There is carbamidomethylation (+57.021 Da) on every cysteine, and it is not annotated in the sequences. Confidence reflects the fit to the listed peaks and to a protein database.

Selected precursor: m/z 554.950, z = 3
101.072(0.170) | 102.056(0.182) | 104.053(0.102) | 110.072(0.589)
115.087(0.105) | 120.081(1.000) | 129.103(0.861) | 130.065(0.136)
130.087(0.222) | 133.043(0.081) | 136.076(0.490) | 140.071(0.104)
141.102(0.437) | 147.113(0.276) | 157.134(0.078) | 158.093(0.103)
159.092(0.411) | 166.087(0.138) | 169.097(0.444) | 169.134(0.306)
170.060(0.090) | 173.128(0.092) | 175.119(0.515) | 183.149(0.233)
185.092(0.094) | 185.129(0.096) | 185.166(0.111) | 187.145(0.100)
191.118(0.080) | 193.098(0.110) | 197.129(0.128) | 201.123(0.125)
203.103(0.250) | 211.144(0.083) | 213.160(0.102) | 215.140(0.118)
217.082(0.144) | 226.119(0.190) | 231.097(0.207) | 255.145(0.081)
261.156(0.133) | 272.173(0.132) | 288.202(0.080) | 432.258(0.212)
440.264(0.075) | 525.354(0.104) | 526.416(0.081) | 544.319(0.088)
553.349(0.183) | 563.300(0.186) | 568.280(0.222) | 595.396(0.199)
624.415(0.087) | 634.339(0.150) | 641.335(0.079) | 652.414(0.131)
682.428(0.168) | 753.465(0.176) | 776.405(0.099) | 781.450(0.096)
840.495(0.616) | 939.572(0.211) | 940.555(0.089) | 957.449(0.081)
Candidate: RPVSIVESCAMASVR as its M+1 isotope
Certainty: 0.90
Next best: none found
Modifications: only the fixed ones
Calculated monoisotopic mass: 1660.8389 Da
Cleavages seen: 8 of 14
Precursor neutral mass: 1661.828 Da (M+1 peak)
Annotated peaks:
mz,ion
102.056,immonium E
104.053,immonium M
133.043,immonium C(cam)
158.093,y1-NH3
175.119,y1
432.258,y4
440.264,b4
525.354,a5
553.349,b5
563.300,y5
634.339,y6
652.414,b6
753.465,a7
781.450,b7

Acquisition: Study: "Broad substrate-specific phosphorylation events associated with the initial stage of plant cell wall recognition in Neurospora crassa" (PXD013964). Sample origin: Neurospora crassa. Conditions of this sample: strain: FGSC 2489; genotype: wild type; medium: Vogel's salts, pre-grown on 2% sucrose; treatment: D-galacturonic acid + L-rhamnose; dose: 1 mM each; time: 2 minute. The digestion used trypsin. Run on Q Exactive.